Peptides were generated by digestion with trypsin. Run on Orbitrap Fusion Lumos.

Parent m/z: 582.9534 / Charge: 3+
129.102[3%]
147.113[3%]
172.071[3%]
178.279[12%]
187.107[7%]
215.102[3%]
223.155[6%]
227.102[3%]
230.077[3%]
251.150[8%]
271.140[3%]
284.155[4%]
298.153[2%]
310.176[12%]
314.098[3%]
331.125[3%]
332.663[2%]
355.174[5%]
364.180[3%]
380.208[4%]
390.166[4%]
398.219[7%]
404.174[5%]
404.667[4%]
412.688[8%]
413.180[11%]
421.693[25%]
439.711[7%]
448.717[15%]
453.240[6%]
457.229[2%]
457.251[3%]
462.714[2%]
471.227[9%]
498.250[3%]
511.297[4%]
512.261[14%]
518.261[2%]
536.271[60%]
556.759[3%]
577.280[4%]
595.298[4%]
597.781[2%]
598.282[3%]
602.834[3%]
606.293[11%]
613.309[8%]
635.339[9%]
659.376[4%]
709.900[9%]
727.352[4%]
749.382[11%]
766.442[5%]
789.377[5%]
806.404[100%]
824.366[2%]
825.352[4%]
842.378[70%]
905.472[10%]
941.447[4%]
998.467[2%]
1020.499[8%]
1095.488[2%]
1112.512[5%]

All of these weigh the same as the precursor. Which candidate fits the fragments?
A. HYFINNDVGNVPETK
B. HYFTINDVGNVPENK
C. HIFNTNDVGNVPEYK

HIFNTNDVGNVPEYK, choice C.

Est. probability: 99%
Explained peaks: y1-H2O = 129.10; y1 = 147.11; internal-GN = 172.07; internal-DV-CO = 187.11; internal-DV = 215.10; a2 = 223.16; internal-PE = 227.10; internal-ND = 230.08; b2 = 251.15; internal-VGN = 271.14; b5-H2O++ = 298.15; y2 = 310.18; internal-TND = 331.13; b6-H2O++ = 355.17; b6++ = 364.18; b3-H2O = 380.21; internal-PEY = 390.17; b3 = 398.22; b7-H2O++ = 412.69; b7-NH3++ = 413.18; b7++ = 421.69; y8++ = 453.24; b8-NH3++ = 462.71; b8++ = 471.23; b4 = 512.26; y4-H2O = 518.26; y4 = 536.27; b10++ = 556.76; precursor-NH3+++ = 577.28; b5-H2O = 595.30; b11-NH3++ = 597.78; b11-NH3++ isotope = 598.28; b11++ = 606.29; b5 = 613.31; y5 = 635.34; b6 = 727.35; y6 = 749.38; y7-NH3 = 789.38; y7 = 806.40; b7-H2O = 824.37; b7-NH3 = 825.35; b7 = 842.38; y8 = 905.47; b8 = 941.45; b9 = 998.47; y9 = 1020.50; b10-NH3 = 1095.49; b10 = 1112.51